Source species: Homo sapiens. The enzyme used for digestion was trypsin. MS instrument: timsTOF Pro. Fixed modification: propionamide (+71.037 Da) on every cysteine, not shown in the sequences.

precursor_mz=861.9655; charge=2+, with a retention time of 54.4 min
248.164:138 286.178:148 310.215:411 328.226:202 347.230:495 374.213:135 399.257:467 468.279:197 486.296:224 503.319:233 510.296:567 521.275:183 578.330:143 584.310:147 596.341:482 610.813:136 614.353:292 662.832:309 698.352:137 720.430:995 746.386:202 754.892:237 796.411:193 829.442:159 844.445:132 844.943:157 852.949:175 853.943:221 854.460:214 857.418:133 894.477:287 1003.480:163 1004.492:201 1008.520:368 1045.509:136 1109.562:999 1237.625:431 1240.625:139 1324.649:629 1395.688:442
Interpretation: ITIASQTNCPLYVTK - very high, 99%
Mods: only the fixed ones; Monoisotopic mass: 1721.9022 Da; Bonds covered: 11 of 14; Protein: Dihydropyrimidinase-related protein 3 (DPYSL3, Q14195); Location: 240-254; Protein's organism: Homo sapiens; Observed mass: 1721.916 Da; Termini: one end was not made by the enzyme; Residues whose order the peaks leave open: I1-T2, P10-L11, T14-K15
Fragment annotation: y2 at 248.164, internal TIA at 286.178, b3-H2O at 310.215, b3 at 328.226, y3 at 347.230, b4 at 399.257, b5-H2O at 468.279, b5 at 486.296, y4 at 510.296, b6-H2O at 596.341, b6 at 614.353, y11^2 at 662.832, y12^2 at 698.352, y6 at 720.430, y13-NH3^2 at 746.386, y13^2 at 754.892, y14-H2O^2 at 796.411, b8 at 829.442, parent-H2O^2 at 852.949, y7 at 894.477, b9 at 1003.480, b9 13C at 1004.492, y8 at 1008.520, y9 at 1109.562, y10 at 1237.625, y11 at 1324.649, y12 at 1395.688